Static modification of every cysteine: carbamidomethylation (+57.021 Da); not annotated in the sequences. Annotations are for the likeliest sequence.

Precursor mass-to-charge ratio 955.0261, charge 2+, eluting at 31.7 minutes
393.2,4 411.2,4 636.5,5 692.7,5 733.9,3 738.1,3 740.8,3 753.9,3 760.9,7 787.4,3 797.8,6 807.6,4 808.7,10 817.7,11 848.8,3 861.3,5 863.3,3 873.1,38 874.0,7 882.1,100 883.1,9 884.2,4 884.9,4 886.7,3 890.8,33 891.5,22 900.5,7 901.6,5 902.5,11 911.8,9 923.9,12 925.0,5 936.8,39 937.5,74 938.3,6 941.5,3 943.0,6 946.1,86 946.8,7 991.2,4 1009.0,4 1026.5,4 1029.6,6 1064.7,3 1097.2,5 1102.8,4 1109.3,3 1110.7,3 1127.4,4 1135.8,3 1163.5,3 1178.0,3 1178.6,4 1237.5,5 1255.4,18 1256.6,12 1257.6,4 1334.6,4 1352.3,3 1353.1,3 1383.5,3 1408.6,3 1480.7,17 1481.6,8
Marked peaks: 787.4 is y6 | 900.5 is y7 | 1029.6 is y8 | 1255.4 is y10 | 1480.7 is y12 | 890.8 is y15++ | 817.7 is b14++ | 882.1 is b15++ | 1237.5 is y10-H2O | 411.2 is b4-H2O | 863.3 is b8-NH3 | 873.1 is b15-H2O++ | 946.1 is prec-H2O++ | 1256.6 is y10 13C | 1481.6 is y12 13C
Candidate sequences:
1. EGKNPKPEELREIIEK, probability 99%
Calculated mass: 1908.0316 Da
Precursor error: +3.1 ppm
Cleavages seen: 8 of 15
Protein: Protein PALS1 (PALS1, Q8N3R9)
Protein positions: 612-627
Species: Homo sapiens

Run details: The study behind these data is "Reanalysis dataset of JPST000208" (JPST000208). The specimen is from Homo sapiens. Experimental condition: material: cultured cells; health: colorectal cancer; mixed cell lines: SW480 (non-metastatic) and SW620 (metastatic). Enzyme used for proteolysis: trypsin. For these measurements the instrument was LTQ Orbitrap Velos. MS2 resolution: low (0.5 m/z tolerance).